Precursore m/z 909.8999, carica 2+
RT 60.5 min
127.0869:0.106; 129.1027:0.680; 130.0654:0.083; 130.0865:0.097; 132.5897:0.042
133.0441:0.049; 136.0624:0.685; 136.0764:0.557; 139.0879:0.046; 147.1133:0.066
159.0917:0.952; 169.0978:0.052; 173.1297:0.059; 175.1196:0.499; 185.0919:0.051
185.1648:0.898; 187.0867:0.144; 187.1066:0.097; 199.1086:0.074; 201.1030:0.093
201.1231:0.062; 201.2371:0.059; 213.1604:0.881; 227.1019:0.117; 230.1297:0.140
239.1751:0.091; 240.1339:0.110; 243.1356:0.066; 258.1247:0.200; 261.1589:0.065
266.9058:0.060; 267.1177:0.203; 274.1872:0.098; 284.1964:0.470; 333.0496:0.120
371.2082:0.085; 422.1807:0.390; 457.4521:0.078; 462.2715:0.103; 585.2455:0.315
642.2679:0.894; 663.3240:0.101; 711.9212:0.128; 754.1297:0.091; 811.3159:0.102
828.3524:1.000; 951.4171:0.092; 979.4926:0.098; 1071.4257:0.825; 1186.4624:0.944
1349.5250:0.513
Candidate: VLAWYDNEWGYSC[+57.0215]R
Estimated probability: 0.99
PTMs: carbamidomethylation on C13
Molecular formula: C83H111N21O24S
Calculated monoisotopic mass: 1817.7832 Da
Share of listed intensity explained: 70%
Backbone bonds with an ion: 10 of 13
Residues the ladder does not order: V1-L2, N7-E8, S12-C13
Labelled peaks:
133.0441,immonium C(cam)
136.0764,immonium Y
159.0917,immonium W
175.1196,y1
185.1648,a2
213.1604,b2
230.1297,AW-CO internal
258.1247,AW internal
284.1964,b3
371.2082,LAW internal
422.1807,y3
585.2455,y4
642.2679,y5
811.3159,y6-NH3
828.3524,y6
1071.4257,y8
1186.4624,y9
1349.5250,y10

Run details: Experimental condition: organism: Bacillus sp. Enzyme: trypsin.